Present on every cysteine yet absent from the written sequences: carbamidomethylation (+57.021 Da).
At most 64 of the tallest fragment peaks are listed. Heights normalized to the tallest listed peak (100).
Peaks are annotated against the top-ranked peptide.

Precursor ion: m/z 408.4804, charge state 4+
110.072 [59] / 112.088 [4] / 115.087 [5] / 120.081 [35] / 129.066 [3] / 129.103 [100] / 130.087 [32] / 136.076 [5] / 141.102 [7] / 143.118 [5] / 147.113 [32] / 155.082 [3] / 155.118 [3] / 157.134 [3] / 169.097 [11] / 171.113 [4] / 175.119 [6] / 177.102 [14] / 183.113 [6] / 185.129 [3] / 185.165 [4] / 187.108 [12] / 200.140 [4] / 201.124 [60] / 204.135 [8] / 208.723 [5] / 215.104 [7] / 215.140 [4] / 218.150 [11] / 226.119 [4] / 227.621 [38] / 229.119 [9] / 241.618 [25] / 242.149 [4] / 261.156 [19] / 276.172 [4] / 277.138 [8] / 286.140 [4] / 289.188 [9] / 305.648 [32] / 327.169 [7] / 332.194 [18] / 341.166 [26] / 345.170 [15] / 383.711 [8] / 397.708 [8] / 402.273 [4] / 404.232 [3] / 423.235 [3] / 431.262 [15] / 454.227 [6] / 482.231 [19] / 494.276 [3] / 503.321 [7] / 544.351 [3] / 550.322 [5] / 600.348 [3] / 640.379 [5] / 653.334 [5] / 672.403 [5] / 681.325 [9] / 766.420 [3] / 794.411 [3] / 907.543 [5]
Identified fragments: 147.113 [y1]; 218.150 [y2]; 289.188 [y3]; 402.273 [y4]; 503.321 [y5]; 640.379 [y6]; 550.322 [y10++]; 766.420 [y14++]; 383.711 [y14++++]; 215.104 [b2]; 129.103 [y1-H2O]; 130.087 [y1-NH3]; 200.140 [y2-H2O]; 201.124 [y2-NH3]; 907.543 [y9-CH4SO]; 187.108 [a2]; 286.140 [int DLG]; 404.232 [int GFKA]; 423.235 [int HTLA]; 110.072 [immonium H]; 120.081 [immonium F]
Best hit: VDLGFKAM(+15.99)IHTLAAK
Conf.: secure, 99%
Mods: oxidation on M8
Molecular formula: C74H123N19O20S
Calculated monoisotopic mass: 1629.8912 Da
Explained intensity: 51%
Cleavages seen: 9 of 14
Protein: 4-amino-5-hydroxymethyl-2-methylpyrimidine phosphate synthase (nmt-1, A7UXC1)
Protein positions: 57-71
Species: Neurospora crassa
Measured neutral mass: 1629.892 Da

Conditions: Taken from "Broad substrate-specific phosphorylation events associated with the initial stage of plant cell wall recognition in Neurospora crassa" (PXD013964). Species sampled: Neurospora crassa. Experimental condition: strain: FGSC 2489; genotype: wild type; medium: Vogel's salts, pre-grown on 2% sucrose; treatment: D-glucose; dose: 2 mM; time: 2 minute; extract: IMAC phosphopeptide enrichment. Protease used: trypsin. Spectrometer: Q Exactive.